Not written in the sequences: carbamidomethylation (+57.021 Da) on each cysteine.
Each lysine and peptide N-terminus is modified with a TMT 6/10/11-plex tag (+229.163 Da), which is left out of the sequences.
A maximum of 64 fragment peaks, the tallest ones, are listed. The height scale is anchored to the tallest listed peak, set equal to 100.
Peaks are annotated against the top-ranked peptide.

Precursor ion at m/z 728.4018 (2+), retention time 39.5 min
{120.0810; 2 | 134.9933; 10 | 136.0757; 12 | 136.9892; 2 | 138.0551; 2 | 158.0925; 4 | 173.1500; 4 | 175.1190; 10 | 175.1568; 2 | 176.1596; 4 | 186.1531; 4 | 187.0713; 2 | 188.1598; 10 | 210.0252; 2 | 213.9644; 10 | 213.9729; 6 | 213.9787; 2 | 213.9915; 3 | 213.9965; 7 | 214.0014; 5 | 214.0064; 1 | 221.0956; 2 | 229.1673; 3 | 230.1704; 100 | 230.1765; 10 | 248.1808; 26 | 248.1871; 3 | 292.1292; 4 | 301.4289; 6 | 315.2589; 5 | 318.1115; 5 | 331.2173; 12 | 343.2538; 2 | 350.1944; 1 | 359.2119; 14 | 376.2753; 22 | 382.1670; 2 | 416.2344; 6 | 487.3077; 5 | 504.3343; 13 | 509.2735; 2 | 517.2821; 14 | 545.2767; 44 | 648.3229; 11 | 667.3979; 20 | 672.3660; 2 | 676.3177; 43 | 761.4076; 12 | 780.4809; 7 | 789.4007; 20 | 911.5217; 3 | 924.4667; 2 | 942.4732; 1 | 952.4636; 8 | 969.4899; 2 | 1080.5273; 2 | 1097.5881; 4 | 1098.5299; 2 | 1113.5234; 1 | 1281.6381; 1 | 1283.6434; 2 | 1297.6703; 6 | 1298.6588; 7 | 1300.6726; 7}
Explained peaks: {"376.2753": "y1 +K", "504.3343": "y2 +Q", "667.3979": "y3 +Y", "780.4809": "y4 +I", "911.5217": "y5 +M", "1097.5881": "y7 +GE", "359.2119": "b1 +E", "416.2344": "b2 +G", "545.2767": "b3 +E", "676.3177": "b4 +M", "789.4007": "b5 +I", "952.4636": "b6 +Y", "1080.5273": "b7 +Q", "487.3077": "y2-NH3", "331.2173": "a1", "517.2821": "a3", "648.3229": "a4", "761.4076": "a5", "924.4667": "a6", "187.0713": "internal GE", "292.1292": "internal YQ", "318.1115": "internal GEM", "136.0757": "Imm-Y", "230.1704": "cleaved tag"}
Hits:
#1 EGEMIYQK (prob. 0.99)
Modifications: only the fixed ones
Chemical formula: C59[13C]8H108N12[15N]2O19S
Calculated monoisotopic mass: 1454.7845 Da
Intensity explained: 68%
Cleavages seen: 7 of 7
From protein: Docking protein 6 (Dok6, Q2MHE5)
Position in protein: 215-222
Species: Mus musculus
Precursor neutral mass: 1454.789 Da
Order taken from the database: none

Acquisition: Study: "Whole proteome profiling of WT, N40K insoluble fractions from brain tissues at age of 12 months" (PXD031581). The sample was taken from Mus musculus. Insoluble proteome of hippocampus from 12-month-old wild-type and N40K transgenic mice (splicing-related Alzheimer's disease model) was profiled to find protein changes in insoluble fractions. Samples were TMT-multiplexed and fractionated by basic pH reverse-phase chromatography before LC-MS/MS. Conditions of this sample: run type: fraction series; material: hippocampus; time: 12 months of age; extract: RIPA-insoluble fraction (8 M urea, 2% SDS); tmt mix: wild type and N40K transgenic; fraction: 35. Proteolysis was carried out with trypsin. Fragment spectra were generated by HCD and measured on Q Exactive HF.